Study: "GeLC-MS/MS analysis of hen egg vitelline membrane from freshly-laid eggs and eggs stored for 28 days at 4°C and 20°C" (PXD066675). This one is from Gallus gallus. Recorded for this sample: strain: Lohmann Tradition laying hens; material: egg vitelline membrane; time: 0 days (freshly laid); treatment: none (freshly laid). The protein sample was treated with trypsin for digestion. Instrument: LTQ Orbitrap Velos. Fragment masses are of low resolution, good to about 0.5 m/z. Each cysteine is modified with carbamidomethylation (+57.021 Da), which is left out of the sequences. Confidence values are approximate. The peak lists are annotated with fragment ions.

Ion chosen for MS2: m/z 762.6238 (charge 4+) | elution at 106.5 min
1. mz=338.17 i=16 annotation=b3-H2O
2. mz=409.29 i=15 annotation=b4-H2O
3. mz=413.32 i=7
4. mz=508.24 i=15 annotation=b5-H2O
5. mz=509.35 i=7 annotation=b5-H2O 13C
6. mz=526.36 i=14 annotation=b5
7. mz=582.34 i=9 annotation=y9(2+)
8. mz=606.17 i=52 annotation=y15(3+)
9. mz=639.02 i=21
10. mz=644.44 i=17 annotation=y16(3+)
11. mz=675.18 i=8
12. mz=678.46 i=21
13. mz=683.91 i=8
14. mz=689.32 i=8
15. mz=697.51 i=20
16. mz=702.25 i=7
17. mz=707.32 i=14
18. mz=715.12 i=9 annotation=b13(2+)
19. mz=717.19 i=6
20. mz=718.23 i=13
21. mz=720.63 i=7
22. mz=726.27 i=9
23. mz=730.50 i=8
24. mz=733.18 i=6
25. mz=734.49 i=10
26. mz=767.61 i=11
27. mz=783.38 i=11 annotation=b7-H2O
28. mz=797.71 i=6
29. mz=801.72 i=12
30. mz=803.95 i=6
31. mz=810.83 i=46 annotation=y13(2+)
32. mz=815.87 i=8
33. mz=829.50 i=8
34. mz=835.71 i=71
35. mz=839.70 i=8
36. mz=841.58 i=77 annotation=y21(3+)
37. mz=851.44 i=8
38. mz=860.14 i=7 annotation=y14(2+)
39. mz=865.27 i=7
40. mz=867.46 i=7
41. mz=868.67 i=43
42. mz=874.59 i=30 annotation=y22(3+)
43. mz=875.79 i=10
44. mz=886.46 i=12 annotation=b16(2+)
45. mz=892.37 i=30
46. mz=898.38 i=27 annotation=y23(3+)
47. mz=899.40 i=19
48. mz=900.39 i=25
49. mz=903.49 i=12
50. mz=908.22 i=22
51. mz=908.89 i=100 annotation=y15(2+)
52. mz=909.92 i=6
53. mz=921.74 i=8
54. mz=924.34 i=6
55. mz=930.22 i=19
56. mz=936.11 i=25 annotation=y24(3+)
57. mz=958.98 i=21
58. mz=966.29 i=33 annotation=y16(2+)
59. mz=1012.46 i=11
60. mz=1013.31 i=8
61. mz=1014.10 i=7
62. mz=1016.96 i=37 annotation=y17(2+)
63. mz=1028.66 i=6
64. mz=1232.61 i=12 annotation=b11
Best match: EILAVDCSQTDPVQSQLREQFEDALR 0.99
Mods: only the fixed ones
Chemical formula: C128H207N37O47S
Explained intensity: 49%
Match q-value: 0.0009
Measured neutral mass: 3046.466 Da
Order not shown by the fragments: E1-I2, D6-Q9, Q14-Q16, R18-R26